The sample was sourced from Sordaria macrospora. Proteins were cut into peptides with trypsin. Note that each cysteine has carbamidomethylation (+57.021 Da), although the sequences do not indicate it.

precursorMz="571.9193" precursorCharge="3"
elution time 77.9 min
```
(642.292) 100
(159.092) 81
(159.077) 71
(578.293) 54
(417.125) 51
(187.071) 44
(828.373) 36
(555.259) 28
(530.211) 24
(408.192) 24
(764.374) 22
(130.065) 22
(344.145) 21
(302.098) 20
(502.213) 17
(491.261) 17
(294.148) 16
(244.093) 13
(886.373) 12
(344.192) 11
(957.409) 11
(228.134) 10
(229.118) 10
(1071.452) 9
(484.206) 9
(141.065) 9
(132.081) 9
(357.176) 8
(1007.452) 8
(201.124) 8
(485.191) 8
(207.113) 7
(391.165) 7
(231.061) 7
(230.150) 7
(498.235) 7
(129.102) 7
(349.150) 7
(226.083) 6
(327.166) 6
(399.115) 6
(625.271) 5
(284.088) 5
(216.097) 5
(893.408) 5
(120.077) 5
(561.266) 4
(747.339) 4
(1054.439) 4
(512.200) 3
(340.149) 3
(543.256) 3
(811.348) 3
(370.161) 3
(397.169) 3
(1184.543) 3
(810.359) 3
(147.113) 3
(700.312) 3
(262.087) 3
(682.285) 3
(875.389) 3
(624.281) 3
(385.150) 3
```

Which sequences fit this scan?
1. DADDILNEWSFNM[+15.9949]K, probability 0.99

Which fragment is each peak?
y1-H2O 129.10, y1 147.11, a2 159.08, immonium W 159.09, b2 187.07, int(DI-CO) 201.12, int(NE-CO) 216.10, int(NE-H2O) 226.08, int(LN) 228.13, int(DI) 229.12, y2-CH4SO 230.15, int(DD) 231.06, int(NE) 244.09, int(NM[+15.9949]) 262.09, b3-H2O 284.09, y2 294.15, b3 302.10, int(DDI) 344.15, y3-CH4SO 344.19, int(SFN) 349.15, int(LNE) 357.18, y3-NH3 391.17, b4-H2O 399.12, y3 408.19, b4 417.13, y4-CH4SO 491.26, a5 502.21, b5-H2O 512.20, b5 530.21, int(LNEW) 543.26, y4 555.26, y5-CH4SO 578.29, y5-H2O 624.28, y5 642.29, y6-CH4SO 764.37, y6-H2O 810.36, y6-NH3 811.35, y6 828.37, b8 886.37, y7 957.41, y8-CH4SO 1007.45, b9-H2O 1054.44, y8 1071.45, y9 1184.54

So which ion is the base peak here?
The m/z 642.292 peak is y5, meaning the last 5 residues (SFNMK), charge 1+.

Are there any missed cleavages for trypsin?
The peptide contains none.

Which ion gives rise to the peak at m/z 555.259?
The peak at m/z 555.259 is the ion y4, which here means the last 4 residues (FNMK), charge 1+.

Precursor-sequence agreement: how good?
By calculation the m/z is 571.9190, which means an error of +0.5 ppm.